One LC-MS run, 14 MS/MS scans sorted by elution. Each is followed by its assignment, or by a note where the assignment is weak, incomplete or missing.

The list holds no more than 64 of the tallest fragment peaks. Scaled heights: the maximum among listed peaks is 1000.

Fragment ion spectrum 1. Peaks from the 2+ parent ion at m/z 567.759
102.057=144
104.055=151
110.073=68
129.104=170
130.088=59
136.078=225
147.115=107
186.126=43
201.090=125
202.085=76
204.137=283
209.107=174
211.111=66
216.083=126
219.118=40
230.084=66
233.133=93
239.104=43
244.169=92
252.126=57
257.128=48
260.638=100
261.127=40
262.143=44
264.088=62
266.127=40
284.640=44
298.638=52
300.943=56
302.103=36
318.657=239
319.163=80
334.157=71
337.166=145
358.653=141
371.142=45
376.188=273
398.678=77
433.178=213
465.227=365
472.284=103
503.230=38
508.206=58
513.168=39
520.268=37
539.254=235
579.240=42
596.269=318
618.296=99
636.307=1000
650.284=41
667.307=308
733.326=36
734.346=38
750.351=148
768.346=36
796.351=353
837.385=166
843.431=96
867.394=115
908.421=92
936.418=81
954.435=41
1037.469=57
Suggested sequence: C[Carbamidomethyl]MENQPIDK (strong)
Explained peaks:
- 104.06: Imm-M
- 130.09: y1-NH3+
- 147.12: y1+
- 262.14: y2+
- 264.09: a2+
- 472.28: y4+
- 843.43: y7+

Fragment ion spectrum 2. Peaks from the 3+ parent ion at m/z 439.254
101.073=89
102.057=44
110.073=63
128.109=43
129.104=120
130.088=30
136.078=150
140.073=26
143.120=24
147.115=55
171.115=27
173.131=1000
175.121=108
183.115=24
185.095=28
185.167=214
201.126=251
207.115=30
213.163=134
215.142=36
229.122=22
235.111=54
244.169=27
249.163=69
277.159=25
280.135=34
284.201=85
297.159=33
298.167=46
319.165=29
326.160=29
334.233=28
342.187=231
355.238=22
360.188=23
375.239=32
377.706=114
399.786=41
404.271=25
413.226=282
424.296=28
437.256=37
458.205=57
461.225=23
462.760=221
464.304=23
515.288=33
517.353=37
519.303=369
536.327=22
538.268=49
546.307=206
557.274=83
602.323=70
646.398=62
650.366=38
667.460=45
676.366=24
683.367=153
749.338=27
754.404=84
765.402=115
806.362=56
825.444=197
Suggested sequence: RGDEVIELTKR (strong)
Explained peaks:
- 102.06: Imm-E
- 175.12: y1+
- 404.27: y3+
- 458.21: b4+
- 517.35: y4+
- 557.27: b5+
- 646.40: y5+

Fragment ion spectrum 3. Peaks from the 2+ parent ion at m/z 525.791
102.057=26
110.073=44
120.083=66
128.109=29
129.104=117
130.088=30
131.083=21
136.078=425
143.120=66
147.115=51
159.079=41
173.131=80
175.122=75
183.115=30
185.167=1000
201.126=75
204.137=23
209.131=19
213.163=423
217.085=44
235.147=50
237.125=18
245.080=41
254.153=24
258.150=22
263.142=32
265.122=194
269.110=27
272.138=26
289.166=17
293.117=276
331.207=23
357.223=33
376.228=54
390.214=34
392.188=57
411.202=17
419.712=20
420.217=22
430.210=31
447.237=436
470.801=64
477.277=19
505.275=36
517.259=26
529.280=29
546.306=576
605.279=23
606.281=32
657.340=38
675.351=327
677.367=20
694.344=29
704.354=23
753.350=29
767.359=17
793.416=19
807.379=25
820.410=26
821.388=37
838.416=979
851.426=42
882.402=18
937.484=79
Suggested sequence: LVYEVGTNR (very strong)
Explained peaks:
- 102.06: Imm-E
- 131.08: int. GT-CO
- 136.08: Imm-Y
- 159.08: int. GT
- 175.12: y1+
- 185.17: a2+
- 213.16: b2+
- 235.15: int. VY-CO
- 258.15: int. VGT
- 263.14: int. VY
- 265.12: int. YE-CO
- 272.14: y2-NH3+
- 289.17: y2+
- 293.12: int. YE
- 376.23: b3+
- 390.21: y3+
- 392.19: int. VYE
- 411.20: y7-NH3++
- 419.71: y7++
- 430.21: y4-NH3+
- 447.24: y4+
- 477.28: a4+
- 505.28: b4+
- 529.28: y5-NH3+
- 546.31: y5+
- 657.34: y6-H2O+
- 675.35: y6+
- 820.41: y7-H2O+
- 821.39: y7-NH3+
- 838.42: y7+
- 937.48: y8+

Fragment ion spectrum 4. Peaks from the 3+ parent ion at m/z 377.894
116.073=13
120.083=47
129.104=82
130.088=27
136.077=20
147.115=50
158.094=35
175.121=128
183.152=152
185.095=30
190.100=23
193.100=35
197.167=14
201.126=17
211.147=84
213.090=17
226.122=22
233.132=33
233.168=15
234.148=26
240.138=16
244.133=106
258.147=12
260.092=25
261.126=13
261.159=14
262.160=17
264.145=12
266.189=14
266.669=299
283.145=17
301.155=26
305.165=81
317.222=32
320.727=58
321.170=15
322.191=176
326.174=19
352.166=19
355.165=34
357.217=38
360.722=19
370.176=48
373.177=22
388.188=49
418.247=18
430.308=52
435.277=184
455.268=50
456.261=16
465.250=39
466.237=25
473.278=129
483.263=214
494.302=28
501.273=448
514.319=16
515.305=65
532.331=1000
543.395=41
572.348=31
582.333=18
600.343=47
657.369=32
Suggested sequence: KDGSIVPIFR (very strong)
Explained peaks:
- 120.08: Imm-F
- 158.09: y1-NH3+
- 175.12: y1+
- 183.15: int. PI-CO
- 201.13: int. SI
- 211.15: int. PI
- 226.12: b2-H2O+
- 240.14: int. GSI-H2O
- 244.13: b2+
- 258.15: int. GSI
- 260.09: int. DGS
- 266.67: y4++
- 283.15: b3-H2O+
- 301.16: b3+
- 305.17: y2-NH3+
- 322.19: y2+
- 357.22: int. GSIV
- 370.18: b4-H2O+
- 373.18: int. DGSI
- 388.19: b4+
- 418.25: y3-NH3+
- 435.28: y3+
- 473.28: a5+
- 483.26: b5-H2O+
- 501.27: b5+
- 514.32: y4-H2O+
- 515.31: y4-NH3+
- 532.33: y4+
- 572.35: a6+
- 582.33: b6-H2O+
- 600.34: b6+
Probably co-isolated: DPLLGLK [z=2] - y1+ 147.12, b2+ 213.09, y3+ 317.22, b3+ 326.17, y4+ 430.31, y5+ 543.40

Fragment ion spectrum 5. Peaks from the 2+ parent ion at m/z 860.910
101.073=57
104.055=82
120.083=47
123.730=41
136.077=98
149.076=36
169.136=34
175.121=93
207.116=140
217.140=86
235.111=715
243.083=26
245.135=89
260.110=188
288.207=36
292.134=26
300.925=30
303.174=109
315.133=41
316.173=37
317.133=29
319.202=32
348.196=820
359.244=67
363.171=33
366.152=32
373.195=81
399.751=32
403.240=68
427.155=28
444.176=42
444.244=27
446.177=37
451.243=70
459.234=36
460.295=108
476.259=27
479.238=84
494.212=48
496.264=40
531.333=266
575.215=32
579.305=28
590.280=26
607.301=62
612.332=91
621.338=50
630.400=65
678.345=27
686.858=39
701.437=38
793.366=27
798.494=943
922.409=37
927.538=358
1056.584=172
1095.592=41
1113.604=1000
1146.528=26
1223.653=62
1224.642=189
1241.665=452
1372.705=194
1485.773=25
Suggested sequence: VAFEQEEC[Carbamidomethyl]YFVTAK (weak)
Explained peaks:
- 120.08: Imm-F
- 136.08: Imm-Y
- 319.20: y3+
- 1146.53: y9+

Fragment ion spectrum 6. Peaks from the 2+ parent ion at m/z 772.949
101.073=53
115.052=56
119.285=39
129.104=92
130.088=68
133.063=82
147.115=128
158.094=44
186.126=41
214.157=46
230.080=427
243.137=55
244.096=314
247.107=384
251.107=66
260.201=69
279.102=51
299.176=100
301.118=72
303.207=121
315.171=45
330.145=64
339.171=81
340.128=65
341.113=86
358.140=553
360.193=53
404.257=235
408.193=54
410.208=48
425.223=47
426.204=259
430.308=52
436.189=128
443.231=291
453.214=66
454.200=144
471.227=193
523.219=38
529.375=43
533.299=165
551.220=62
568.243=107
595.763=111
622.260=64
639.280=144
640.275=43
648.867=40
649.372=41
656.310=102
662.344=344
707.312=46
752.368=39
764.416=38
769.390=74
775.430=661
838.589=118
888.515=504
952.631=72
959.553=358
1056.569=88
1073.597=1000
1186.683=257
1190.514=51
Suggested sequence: DYEGKNPLVVGILK (strong)
Explained peaks:
- 129.10: y1-H2O+
- 130.09: y1-NH3+
- 147.12: y1+
- 251.11: a2+
- 260.20: y2+
- 279.10: b2+
- 430.31: y4+
- 529.38: y5+
- 707.31: b6+
- 838.59: y8+
- 952.63: y9+
Probably co-isolated: GGDQINAIIEETGVK [z=2] - b2+ 115.05, b3+ 230.08, y3+ 303.21, b4+ 358.14, y4+ 404.26, b5+ 471.23, y5+ 533.30, b7+ 656.31, y6+ 662.34, b8+ 769.39, y7+ 775.43, y8+ 888.52, y9+ 959.55, y10+ 1073.60, y11+ 1186.68

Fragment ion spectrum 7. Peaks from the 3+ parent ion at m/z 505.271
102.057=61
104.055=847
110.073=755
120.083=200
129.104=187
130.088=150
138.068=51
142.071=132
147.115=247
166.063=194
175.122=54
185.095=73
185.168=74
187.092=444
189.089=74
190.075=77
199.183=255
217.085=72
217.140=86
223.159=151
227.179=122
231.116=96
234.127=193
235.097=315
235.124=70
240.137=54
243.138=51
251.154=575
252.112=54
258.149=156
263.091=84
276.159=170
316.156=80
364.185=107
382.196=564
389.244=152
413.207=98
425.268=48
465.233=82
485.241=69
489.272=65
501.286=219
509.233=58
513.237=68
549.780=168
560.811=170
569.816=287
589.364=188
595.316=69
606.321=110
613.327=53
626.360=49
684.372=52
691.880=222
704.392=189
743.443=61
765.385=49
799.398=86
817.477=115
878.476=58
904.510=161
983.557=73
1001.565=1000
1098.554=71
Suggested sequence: MMLHPSIDSLLEK (very strong)
Explained peaks:
- 102.06: Imm-E
- 104.06: Imm-M
- 110.07: Imm-H
- 129.10: y1-H2O+
- 130.09: y1-NH3+
- 147.12: y1+
- 185.10: int. PS
- 199.18: int. LL-CO
- 223.16: int. LH-CO
- 227.18: int. LL
- 235.10: a2+
- 235.12: int. HP
- 243.14: int. LE
- 251.15: int. LH
- 258.15: y2-H2O+
- 263.09: b2+
- 276.16: y2+
- 316.16: int. SID
- 382.20: int. MLH
- 389.24: y3+
- 413.21: int. PSID
- 485.24: a4+
- 501.29: y9++
- 513.24: b4+
- 560.81: y10-H2O++
- 569.82: y10++
- 589.36: y5+
- 613.33: int. PSIDSL
- 626.36: y11++
- 691.88: y12++
- 704.39: y6+
- 817.48: y7+
- 904.51: y8+
- 983.56: y9-H2O+
- 1001.57: y9+

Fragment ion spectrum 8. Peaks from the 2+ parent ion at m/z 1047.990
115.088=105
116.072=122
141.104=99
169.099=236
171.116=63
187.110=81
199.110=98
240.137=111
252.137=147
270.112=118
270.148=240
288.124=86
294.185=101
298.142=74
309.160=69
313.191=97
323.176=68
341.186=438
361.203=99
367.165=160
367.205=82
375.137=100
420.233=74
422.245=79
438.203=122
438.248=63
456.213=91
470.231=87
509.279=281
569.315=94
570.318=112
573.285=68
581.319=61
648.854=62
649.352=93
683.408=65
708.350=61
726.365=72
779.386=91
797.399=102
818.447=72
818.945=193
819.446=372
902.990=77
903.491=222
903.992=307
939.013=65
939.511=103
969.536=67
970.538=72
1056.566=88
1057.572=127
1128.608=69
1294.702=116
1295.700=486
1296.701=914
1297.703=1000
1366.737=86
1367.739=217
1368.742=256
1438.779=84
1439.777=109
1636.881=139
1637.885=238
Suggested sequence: GIIAQEIQM[Oxidation]YDDEPDWR (weak)
Explained peaks:
- 171.12: b2+
- 361.20: y2+
- 573.29: y4+

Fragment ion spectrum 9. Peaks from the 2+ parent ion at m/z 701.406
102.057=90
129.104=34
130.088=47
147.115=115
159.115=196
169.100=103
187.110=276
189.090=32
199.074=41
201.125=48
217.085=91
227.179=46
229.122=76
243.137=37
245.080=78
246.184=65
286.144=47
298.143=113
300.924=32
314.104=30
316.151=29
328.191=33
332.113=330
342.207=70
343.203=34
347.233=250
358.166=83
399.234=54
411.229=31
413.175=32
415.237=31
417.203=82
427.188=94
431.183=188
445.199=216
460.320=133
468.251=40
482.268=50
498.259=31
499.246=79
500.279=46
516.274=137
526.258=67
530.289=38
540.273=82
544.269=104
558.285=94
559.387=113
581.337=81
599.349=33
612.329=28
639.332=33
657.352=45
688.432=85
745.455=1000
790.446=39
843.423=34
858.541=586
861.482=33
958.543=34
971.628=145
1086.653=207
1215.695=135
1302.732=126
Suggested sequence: VSEDLLGEVITVK (very strong)
Explained peaks:
- 102.06: Imm-E
- 129.10: y1-H2O+
- 130.09: y1-NH3+
- 147.12: y1+
- 159.12: a2+
- 169.10: b2-H2O+
- 187.11: b2+
- 189.09: int. SE-CO
- 199.07: int. SE-H2O
- 201.13: int. TV
- 217.09: int. SE
- 227.18: int. LL
- 229.12: int. DL
- 245.08: int. ED
- 246.18: y2+
- 286.14: int. GEV
- 298.14: b3-H2O+
- 314.10: int. SED-H2O
- 316.15: b3+
- 332.11: int. SED
- 342.21: int. DLL
- 347.23: y3+
- 358.17: int. EDL
- 413.18: b4-H2O+
- 431.18: b4+
- 445.20: int. SEDL
- 460.32: y4+
- 516.27: a5+
- 526.26: b5-H2O+
- 544.27: b5+
- 559.39: y5+
- 599.35: y11-H2O++
- 657.35: b6+
- 688.43: y6+
- 745.46: y7+
- 843.42: b8+
- 858.54: y8+
- 971.63: y9+
- 1086.65: y10+
- 1215.70: y11+
- 1302.73: y12+

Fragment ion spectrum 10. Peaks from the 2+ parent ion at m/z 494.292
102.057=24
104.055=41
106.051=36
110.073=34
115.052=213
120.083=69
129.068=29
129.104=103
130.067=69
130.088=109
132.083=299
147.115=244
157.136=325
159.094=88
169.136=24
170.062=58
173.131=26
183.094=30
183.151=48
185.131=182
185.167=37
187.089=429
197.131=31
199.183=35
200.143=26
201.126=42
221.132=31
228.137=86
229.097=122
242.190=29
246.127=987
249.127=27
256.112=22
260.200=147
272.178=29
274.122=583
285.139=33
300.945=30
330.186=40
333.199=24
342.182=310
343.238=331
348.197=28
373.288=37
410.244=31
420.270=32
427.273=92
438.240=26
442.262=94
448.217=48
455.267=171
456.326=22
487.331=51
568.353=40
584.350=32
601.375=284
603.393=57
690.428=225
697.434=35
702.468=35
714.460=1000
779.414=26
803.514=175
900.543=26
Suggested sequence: SWLNNILK (very strong)
Explained peaks:
- 129.10: y1-H2O+
- 130.09: y1-NH3+
- 147.12: y1+
- 159.09: Imm-W
- 200.14: int. LN-CO
- 228.14: int. LN
- 229.10: int. NN
- 242.19: y2-H2O+
- 246.13: a2+
- 256.11: b2-H2O+
- 260.20: y2+
- 274.12: b2+
- 342.18: int. LNN
- 373.29: y3+
- 442.26: y7-NH3++
- 455.27: int. LNNI
- 487.33: y4+
- 584.35: y5-NH3+
- 601.38: y5+
- 697.43: y6-NH3+
- 714.46: y6+
- 900.54: y7+

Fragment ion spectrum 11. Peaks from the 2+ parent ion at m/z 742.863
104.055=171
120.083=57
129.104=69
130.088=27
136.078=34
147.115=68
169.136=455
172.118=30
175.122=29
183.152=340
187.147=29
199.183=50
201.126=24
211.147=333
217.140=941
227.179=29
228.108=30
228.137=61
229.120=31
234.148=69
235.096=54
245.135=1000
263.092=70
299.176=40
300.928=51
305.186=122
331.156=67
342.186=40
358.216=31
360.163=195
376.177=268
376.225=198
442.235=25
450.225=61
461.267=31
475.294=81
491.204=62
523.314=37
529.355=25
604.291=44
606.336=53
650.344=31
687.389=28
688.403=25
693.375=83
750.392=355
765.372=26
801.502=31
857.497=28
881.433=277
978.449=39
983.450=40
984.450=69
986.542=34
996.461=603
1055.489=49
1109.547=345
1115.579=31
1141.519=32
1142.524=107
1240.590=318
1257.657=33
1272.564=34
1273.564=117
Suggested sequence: LMMLDMGSMVAGTK (very strong)
Explained peaks:
- 104.06: Imm-M
- 129.10: y1-H2O+
- 130.09: y1-NH3+
- 147.12: y1+
- 201.13: int. LD-CO
- 217.14: a2+
- 228.14: int. VAG
- 229.12: int. LD
- 235.10: int. MM-CO
- 245.14: b2+
- 263.09: int. MM
- 305.19: y3+
- 358.22: y4-H2O+
- 360.16: int. MLD
- 376.18: b3+
- 376.23: y4+
- 475.29: y5+
- 491.20: int. MMLD
- 604.29: b5+
- 606.34: y6+
- 693.38: y7+
- 750.39: y8+
- 881.43: y9+
- 978.45: y10-H2O+
- 996.46: y10+
- 1109.55: y11+
- 1240.59: y12+

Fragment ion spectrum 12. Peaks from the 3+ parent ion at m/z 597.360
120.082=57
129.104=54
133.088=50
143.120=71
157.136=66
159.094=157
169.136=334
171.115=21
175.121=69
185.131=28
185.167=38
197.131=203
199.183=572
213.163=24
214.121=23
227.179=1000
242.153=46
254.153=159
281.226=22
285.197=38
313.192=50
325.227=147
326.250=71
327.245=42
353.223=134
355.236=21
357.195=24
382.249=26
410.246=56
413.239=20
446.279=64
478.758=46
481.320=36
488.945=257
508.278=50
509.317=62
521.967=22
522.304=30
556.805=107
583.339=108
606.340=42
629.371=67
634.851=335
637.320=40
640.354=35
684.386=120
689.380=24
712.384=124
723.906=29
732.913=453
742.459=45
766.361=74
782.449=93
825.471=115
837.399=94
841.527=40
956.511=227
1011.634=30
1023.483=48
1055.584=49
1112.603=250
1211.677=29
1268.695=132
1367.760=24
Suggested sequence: ILVPVGVGVMIEHSAIR (very strong)
Explained peaks:
- 157.14: int. AI-CO
- 169.14: int. VP-CO
- 175.12: y1+
- 185.13: int. AI
- 185.17: int. LV-CO
- 197.13: int. VP
- 199.18: a2+
- 213.16: int. LV
- 214.12: int. GVG
- 227.18: b2+
- 254.15: int. PVG
- 313.19: int. VGVG
- 326.25: b3+
- 353.22: int. VPVG
- 410.25: int. PVGVG
- 413.24: y7++
- 446.28: y4+
- 478.76: y8++
- 488.95: y14+++
- 509.32: int. PVGVGV
- 521.97: y15+++
- 522.30: y15+++ M+1
- 556.81: y10++
- 583.34: y5+
- 606.34: y11++
- 634.85: y12++
- 684.39: y13++
- 712.38: y6+
- 723.91: y14-H2O++
- 732.91: y14++
- 782.45: y15++
- 825.47: y7+
- 956.51: y8+
- 1055.58: y9+
- 1112.60: y10+
- 1211.68: y11+
- 1268.70: y12+
- 1367.76: y13+

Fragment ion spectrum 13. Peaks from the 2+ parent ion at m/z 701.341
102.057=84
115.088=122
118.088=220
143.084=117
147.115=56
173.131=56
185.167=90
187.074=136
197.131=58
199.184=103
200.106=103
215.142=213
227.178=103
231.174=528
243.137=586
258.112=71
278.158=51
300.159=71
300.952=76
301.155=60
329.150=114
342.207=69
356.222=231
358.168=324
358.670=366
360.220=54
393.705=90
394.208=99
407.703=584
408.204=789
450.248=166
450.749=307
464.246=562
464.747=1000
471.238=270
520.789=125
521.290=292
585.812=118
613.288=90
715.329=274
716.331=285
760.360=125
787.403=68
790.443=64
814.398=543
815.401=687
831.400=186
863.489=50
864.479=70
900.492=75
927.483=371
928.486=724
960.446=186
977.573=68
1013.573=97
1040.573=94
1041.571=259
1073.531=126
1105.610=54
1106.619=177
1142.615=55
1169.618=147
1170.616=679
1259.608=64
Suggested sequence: AAGELEAFGFMMK (strong)
Explained peaks:
- 102.06: Imm-E
- 115.09: a2+
- 143.08: b2+
- 147.12: y1+
- 200.11: b3+
- 278.16: y2+
- 301.16: a4+
- 329.15: b4+
- 613.29: y5+
- 760.36: y6+
- 831.40: y7+
- 960.45: y8+
- 1073.53: y9+
- 1259.61: y11+
Probably co-isolated: RGDAAPM[Oxidation]VIIELV [z=2] - y1+ 118.09, y2+ 231.17, y3+ 360.22, b5+ 471.24, b7+ 715.33, b8+ 814.40, b9+ 927.48, b10+ 1040.57, b11+ 1169.62

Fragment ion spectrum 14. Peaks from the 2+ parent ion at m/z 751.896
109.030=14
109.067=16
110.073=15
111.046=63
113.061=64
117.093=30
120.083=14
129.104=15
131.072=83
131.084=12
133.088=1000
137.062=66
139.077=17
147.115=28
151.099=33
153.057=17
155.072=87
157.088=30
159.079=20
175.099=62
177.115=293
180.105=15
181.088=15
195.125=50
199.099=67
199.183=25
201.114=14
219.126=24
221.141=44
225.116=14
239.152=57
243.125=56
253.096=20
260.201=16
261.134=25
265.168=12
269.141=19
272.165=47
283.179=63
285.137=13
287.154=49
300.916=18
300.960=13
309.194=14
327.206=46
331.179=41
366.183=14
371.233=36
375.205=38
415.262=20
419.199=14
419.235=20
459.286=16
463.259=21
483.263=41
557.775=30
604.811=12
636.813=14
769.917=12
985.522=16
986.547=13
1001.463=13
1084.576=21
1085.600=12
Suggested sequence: SALM[Oxidation]VM[Oxidation]ELIHDLV (strong)
Explained peaks:
- 110.07: Imm-H
- 131.08: a2+
- 159.08: b2+
- 272.17: b3+
- 419.20: b4+
- 483.26: y4+
- 636.81: b11++
- 985.52: y8+
- 1084.58: y9+

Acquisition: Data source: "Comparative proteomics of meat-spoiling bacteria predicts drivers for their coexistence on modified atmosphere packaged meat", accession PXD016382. Peptides were generated by digestion with trypsin. The fragmentation method was HCD, and the measurements were made on Q Exactive HF-X.